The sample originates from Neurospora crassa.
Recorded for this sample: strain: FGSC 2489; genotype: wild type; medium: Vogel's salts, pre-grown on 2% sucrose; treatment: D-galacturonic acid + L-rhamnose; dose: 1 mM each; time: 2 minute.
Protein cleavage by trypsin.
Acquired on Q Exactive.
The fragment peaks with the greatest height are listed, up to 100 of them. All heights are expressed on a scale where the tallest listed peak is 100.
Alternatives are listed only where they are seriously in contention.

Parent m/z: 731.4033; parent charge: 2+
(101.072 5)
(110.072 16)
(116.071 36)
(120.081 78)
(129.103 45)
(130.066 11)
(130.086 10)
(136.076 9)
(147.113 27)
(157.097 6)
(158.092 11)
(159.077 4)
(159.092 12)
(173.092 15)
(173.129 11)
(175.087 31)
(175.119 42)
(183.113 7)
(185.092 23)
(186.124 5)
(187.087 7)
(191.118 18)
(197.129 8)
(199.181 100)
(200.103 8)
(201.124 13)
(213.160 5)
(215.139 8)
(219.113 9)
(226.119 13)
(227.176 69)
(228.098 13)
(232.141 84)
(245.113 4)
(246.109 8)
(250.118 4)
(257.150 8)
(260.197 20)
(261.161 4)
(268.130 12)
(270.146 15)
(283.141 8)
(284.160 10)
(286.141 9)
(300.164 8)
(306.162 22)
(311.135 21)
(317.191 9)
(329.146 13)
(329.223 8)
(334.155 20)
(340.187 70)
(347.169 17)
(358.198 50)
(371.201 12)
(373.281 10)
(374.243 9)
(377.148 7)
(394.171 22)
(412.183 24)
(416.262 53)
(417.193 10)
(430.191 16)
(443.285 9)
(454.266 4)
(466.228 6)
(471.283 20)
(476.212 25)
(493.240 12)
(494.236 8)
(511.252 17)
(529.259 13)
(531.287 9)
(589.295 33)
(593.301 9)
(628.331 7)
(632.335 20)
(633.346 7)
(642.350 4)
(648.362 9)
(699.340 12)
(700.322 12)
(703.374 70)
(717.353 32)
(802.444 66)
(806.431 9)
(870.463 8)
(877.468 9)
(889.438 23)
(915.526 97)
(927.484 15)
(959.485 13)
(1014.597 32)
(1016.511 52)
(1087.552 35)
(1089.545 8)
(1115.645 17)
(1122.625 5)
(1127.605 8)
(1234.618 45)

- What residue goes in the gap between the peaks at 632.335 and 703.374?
  It works out to 71.039, which fits alanine (A) (residue mass 71.037).

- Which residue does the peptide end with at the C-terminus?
  R = arginine.

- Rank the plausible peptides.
  SGTTTVLVATDVAAR
Chance of being right: 0.99
Other contenders: none found

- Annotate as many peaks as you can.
  915.526 = y9 | 703.374 = y7 | 802.444 = y8 | 416.262 = y4 | 175.119 = y1 | 1014.597 = y10 | 632.335 = y6 | 1115.645 = y11 | 430.191 = b5-H2O | 529.259 = b6-H2O | 228.098 = b3-H2O | 329.146 = b4-H2O | 158.092 = y1-NH3 | 286.141 = internal DVA | 317.191 = y3 | 531.287 = y5 | 246.109 = b3 | 1127.605 = b12-H2O | 300.164 = y3-NH3 | 642.350 = b7-H2O

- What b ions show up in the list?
  b3.

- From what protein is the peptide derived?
  ATP-dependent RNA helicase dbp-3 (dbp-3, Q7S5R1), residues 498 to 512.